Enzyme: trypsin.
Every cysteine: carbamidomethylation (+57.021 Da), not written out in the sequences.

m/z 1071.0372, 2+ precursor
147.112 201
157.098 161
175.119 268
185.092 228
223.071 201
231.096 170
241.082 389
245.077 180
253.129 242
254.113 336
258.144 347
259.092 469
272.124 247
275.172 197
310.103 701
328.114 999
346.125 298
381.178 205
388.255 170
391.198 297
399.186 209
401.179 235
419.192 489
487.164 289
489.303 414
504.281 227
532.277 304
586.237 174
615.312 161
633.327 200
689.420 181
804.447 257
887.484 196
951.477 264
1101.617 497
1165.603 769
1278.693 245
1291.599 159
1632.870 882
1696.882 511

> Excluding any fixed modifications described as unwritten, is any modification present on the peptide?
Yes, report oxidation on M12.

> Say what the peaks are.
147.112 = y(1)+ +K, 275.172 = y(2)+ +Q, 388.255 = y(3)+ +I, 489.303 = y(4)+ +T, 689.420 = y(6)+ +TV, 804.447 = y(7)+ +D, 951.477 = y(8)+ +M[+15.9949], 1165.603 = y(10)+ +TL, 1278.693 = y(11)+ +I, 1696.882 = y(15)+, 259.092 = b(2)+ +EE, 346.125 = b(3)+ +S, 258.144 = y(2)-NH3+, 887.484 = y(8)-CH4SO+, 1101.617 = y(10)-CH4SO+, 241.082 = b(2)-H2O+, 328.114 = b(3)-H2O+, 231.096 = a(2)+, 157.098 = internal PS-CO, 185.092 = internal PS, 254.113 = internal PSS-H2O, 272.124 = internal PSS, 419.192 = internal PSSF, 532.277 = internal PSSFI, 633.327 = internal PSSFIT

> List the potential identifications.
EESVPSSFITLM[+15.9949]DTVTIQK 0.99